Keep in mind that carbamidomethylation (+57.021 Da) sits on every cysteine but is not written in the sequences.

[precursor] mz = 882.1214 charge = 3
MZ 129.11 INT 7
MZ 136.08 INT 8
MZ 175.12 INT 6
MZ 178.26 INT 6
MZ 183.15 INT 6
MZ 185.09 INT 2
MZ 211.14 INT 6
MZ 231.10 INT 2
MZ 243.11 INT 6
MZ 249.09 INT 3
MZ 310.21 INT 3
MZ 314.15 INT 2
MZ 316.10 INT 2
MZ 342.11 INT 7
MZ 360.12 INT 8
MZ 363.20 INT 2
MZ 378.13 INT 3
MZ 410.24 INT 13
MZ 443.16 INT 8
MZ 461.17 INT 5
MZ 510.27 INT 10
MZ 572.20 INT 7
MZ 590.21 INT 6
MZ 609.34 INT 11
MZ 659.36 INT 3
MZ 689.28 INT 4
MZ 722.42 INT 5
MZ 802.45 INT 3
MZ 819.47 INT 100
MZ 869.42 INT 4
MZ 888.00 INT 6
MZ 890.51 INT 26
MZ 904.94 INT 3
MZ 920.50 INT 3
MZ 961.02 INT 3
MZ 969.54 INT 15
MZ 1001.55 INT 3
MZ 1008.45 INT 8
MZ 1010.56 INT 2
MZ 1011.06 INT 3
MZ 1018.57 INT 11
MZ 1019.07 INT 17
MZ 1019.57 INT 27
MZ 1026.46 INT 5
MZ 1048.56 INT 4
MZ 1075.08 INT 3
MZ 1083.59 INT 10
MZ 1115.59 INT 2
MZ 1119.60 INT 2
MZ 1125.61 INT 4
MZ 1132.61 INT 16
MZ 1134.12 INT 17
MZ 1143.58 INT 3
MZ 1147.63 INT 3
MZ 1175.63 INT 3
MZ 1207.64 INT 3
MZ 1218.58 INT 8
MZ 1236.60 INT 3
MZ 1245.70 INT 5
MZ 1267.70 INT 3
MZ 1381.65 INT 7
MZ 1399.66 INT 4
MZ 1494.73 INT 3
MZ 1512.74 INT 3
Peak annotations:
175.12	y1
363.20	y3
510.27	y4
609.34	y5
722.42	y6
819.47	y7
410.24	y7++
890.51	y8
1018.57	y9
1132.61	y10
1245.70	y11
888.00	y15++
969.54	y16++
1019.07	y17++
1083.59	y18++
1134.12	y19++
1207.64	y20++
231.10	b2
378.13	b3
1026.46	b8
1236.60	b10
1399.66	b11
1512.74	b12
802.45	y7-NH3
1001.55	y9-NH3
1115.59	y10-NH3
961.02	y16-NH3++
1010.56	y17-NH3++
1075.08	y18-NH3++
1125.61	y19-NH3++
1175.63	y20-CH4SO++
360.12	b3-H2O
461.17	b4-H2O
590.21	b5-H2O
689.28	b6-H2O
1008.45	b8-H2O
1218.58	b10-H2O
1381.65	b11-H2O
1494.73	b12-H2O
869.42	b14-NH3++
904.94	b15-NH3++
183.15	internal PL-CO
211.14	internal PL
243.11	internal NQ
249.09	internal TM(ox)
310.21	internal PLV
314.15	internal NQA
136.08	Imm-Y
1011.06	y17-NH3++ 13C
1019.57	y17++ 13C
Peptide candidates:
* ETM(ox)TEVYRPLYLNQAPLVFTSR	0.99
PTMs: oxidation on M3; Calculated mass: 2643.3367 Da; Matched intensity: 88%; Bond coverage: 18 of 21; Organism: Rhizobium etli; Residues whose order the peaks leave open: E1-T2, P9-L10, T20-S21

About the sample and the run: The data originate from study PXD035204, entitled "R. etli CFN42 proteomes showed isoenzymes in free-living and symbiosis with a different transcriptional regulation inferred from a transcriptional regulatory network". The biological material was derived from Rhizobium etli CFN 42. Conditions of this sample: strain: CFN42; material: free-living cells; setting: free-living culture; time: 6 h growth; medium: minimal medium with ammonium chloride and succinate. The digestion used trypsin. Precursors were fragmented using HCD; instrument: LTQ.